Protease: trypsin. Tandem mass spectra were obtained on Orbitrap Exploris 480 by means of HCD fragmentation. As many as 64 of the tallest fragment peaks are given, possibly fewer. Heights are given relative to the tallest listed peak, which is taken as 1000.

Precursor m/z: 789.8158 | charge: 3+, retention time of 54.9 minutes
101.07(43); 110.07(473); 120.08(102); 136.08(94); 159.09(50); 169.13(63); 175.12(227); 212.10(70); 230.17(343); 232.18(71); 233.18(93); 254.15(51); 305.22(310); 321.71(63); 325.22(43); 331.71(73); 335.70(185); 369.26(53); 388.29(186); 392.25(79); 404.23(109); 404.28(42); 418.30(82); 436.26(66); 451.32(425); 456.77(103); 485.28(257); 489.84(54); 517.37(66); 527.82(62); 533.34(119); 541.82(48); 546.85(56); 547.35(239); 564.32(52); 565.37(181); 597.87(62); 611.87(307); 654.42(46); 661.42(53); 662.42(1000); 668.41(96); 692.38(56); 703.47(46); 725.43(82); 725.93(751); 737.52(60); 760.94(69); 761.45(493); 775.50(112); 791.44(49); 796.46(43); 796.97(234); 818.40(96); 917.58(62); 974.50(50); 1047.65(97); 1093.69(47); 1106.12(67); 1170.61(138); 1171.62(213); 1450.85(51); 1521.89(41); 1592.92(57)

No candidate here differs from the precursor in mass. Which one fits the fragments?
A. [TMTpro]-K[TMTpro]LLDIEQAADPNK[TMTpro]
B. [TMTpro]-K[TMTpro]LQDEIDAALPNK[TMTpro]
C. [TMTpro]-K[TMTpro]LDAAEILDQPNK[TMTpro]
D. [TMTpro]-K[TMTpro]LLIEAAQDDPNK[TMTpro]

B, [TMTpro]-K[TMTpro]LQDEIDAALPNK[TMTpro]. The counts of b and y ions that match are 6 for A, 19 for B, 6 for C and 6 for D.

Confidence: near certain
Peak assignments:
101.07: immonium Q
212.10: int(PN)
305.22: tag ion
331.71: y3++
369.26: b1++
451.32: y1+
489.84: b3++
547.35: b4++
565.37: y2+
611.87: b5++
662.42: y3+
668.41: b6++
725.93: b7++
737.52: b1+
761.45: b8++
775.50: y4+
796.97: b9++
917.58: y6+
1093.69: b4+
1450.85: b7+
1521.89: b8+
1592.92: b9+